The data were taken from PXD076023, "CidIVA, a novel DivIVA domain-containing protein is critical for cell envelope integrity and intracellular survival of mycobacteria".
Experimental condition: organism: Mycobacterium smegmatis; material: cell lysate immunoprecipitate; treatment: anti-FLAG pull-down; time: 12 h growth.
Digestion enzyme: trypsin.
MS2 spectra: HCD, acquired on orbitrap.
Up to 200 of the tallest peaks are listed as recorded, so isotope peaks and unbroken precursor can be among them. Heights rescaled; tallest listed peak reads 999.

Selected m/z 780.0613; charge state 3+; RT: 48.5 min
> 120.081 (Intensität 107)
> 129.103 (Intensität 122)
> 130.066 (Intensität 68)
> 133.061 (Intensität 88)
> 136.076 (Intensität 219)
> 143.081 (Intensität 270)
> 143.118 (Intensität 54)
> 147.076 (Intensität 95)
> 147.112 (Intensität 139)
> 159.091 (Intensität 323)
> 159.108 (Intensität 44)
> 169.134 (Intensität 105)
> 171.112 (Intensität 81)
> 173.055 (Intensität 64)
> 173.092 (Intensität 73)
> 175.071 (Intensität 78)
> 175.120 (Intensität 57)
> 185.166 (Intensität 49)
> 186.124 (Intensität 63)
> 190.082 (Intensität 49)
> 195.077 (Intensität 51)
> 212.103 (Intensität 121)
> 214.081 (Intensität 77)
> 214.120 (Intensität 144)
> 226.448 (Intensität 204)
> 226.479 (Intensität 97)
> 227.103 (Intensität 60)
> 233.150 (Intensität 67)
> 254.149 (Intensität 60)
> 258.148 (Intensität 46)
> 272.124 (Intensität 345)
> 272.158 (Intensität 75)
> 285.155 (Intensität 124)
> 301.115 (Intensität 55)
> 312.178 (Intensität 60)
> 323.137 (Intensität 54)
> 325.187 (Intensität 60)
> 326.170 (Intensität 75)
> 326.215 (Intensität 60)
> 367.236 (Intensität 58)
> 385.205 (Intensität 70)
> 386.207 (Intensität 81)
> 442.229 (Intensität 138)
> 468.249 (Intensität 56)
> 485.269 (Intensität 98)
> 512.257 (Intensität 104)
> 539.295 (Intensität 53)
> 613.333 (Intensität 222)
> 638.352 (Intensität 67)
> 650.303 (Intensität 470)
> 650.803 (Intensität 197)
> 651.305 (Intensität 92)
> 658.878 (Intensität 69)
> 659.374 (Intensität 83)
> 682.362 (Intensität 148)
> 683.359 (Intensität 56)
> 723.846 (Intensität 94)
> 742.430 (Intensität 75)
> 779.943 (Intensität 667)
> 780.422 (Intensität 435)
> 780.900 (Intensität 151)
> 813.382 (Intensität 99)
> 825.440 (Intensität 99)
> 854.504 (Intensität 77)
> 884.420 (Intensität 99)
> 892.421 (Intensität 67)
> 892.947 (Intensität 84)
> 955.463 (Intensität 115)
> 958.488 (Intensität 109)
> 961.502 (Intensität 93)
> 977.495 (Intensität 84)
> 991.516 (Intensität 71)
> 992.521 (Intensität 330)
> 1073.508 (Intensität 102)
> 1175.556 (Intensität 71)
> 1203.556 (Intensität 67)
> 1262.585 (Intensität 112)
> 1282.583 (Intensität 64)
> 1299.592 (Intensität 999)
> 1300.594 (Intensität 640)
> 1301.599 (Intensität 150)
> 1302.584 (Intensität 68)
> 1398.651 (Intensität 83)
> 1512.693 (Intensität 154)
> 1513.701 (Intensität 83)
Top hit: AAELGITAVNVPEDFEGIAEHR, 0.99
Formula: C102H160N28O35
Error: +0.8 ppm
Bond coverage: 14 of 21
Measured neutral mass: 2337.162 Da
Order not shown by the fragments: T7-V9, P12-E13, F15-E16, G17-I18, A19-E20
Identified fragments:
175.120  y1
312.178  y2
512.257  y4
682.362  y6
958.488  y8
1073.508  y9
1299.592  y11
650.303  y11++
1398.651  y12
1512.693  y13
892.421  y16++
977.495  y18++
143.081  b2
272.124  b3
385.205  b4
442.229  b5
1282.583  y11-NH3
638.352  b7-H2O
254.149  GIT-H2O internal
272.158  GIT internal
285.155  AVN internal
326.170  VPE internal
120.081  imm(F)
650.803  y11++ isotope
651.305  y11++ 2nd isotope
683.359  y6 isotope
1300.594  y11 isotope
1301.599  y11 2nd isotope
1513.701  y13 isotope